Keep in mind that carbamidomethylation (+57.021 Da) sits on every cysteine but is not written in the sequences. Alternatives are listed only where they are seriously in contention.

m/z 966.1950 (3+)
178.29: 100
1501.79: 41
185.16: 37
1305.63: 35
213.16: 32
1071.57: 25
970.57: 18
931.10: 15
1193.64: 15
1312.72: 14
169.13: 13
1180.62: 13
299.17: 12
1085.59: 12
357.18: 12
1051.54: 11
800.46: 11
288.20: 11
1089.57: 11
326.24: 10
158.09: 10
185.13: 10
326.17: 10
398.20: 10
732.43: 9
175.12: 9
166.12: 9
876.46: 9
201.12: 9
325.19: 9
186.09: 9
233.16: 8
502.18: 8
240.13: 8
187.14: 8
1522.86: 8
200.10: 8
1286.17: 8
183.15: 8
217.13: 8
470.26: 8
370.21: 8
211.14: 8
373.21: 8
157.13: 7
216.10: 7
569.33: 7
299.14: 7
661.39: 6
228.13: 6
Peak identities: 661.39 -> y(7) | 732.43 -> y(8) | 1501.79 -> y(15) | 1051.54 -> y(21)^2 | 1286.17 -> y(26)^2 | 213.16 -> b(2) | 326.24 -> b(3) | 569.33 -> b(6) | 201.12 -> y(2)-17 | 185.16 -> a(2) | 200.10 -> int GAA | 357.18 -> int LADG | 373.21 -> int TLTG
Candidate sequences:
1. LVLADGLIDASAQKPEMIIDAATLTGAAK (probable)
Mods: none | Chemical formula: C127H218N32O42S | Calculated monoisotopic mass: 2895.5627 Da | Error: +0.2 ppm | Intensity explained: 28% | Cleavages seen: 7 of 28 | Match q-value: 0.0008 | Protein match: Peptidase B (pepB, P58473) | Residues: 282-310 | Observed mass: 2895.563 Da | Residues whose order the peaks leave open: L1-V2, A4-G6, D9-K14, P15-A21, T23-K29

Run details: Organism(s): Escherichia coli. The study develops and validates false-discovery-rate estimation for protein-protein interactions identified by crosslinking mass spectrometry in E. coli. In this dataset, complexes affinity-purified from E. coli K12 strains with endogenously SPA-tagged RpoB, NusG or YacL were crosslinked with the photoactivatable crosslinker sulfo-SDA. Crosslinked peptides were separated by size exclusion and acquired per fraction in duplicate injections to map the binding site of YacL on RNA polymerase. Sample details: run type: fraction series; strain: K12; material: affinity pull-down eluate from cell lysate; genotype: SPA-tagged nusG; treatment: anti-FLAG pull-down, bait NusG; extract: sulfo-SDA crosslinked tryptic peptides, peptide size exclusion fraction; fraction: SEC fraction 06. The protease here was trypsin. Measurements were performed with Orbitrap Fusion Lumos as the instrument.